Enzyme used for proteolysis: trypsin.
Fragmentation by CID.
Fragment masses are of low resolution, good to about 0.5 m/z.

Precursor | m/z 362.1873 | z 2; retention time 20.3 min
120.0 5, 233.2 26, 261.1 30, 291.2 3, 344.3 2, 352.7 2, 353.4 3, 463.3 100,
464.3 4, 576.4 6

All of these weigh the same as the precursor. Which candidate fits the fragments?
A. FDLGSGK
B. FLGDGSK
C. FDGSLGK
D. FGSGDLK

B; FLGDGSK.

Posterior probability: 95%
Matched peaks: 233.2 (a2) | 261.1 (b2) | 291.2 (y3) | 353.4 (precursor-H2O(2+)) | 463.3 (y5) | 464.3 (y5 M+1) | 576.4 (y6)